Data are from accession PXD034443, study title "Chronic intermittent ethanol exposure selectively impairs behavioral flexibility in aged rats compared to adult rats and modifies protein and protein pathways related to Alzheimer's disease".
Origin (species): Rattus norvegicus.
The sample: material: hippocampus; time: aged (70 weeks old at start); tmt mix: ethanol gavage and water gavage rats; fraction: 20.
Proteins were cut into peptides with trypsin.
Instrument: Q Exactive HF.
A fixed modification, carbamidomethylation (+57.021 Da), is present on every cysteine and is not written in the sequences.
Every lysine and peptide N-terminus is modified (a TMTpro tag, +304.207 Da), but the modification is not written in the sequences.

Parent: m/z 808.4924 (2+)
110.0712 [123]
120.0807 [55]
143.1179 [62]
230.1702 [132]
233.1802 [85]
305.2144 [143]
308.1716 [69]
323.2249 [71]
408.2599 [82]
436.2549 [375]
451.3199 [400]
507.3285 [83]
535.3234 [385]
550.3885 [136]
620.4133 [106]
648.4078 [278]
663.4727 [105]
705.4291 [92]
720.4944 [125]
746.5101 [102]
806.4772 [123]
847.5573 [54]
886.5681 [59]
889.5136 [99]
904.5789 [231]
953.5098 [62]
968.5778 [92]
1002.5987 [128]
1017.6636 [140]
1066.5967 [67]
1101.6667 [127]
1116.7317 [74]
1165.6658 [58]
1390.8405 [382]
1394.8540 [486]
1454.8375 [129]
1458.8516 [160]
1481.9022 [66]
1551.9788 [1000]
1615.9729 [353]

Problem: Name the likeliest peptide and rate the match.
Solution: MVIGTM(ox)LVK
Estimated probability: 99%

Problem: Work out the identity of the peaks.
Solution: y1 at 451.3199; y2 at 550.3885; y3 at 663.4727; y6 at 968.5778; b1 at 436.2549; b2 at 535.3234; b3 at 648.4078; b4 at 705.4291; b5 at 806.4772; b6 at 953.5098; b7 at 1066.5967; b8 at 1165.6658; y4-64 at 746.5101; y5-64 at 847.5573; y6-64 at 904.5789; y7-64 at 1017.6636; y8-64 at 1116.7317; b6-64 at 889.5136; b7-64 at 1002.5987; b8-64 at 1101.6667; a1 at 408.2599; a2 at 507.3285; a3 at 620.4133; precursor at 1615.9729; whole tag at 305.2144

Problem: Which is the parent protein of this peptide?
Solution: AP-3 complex subunit beta (Ap3b2, A0ABK0LE23), residues 1109 to 1117 (not unique: other genes encoding it, 1).

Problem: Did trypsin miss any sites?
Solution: Zero missed sites.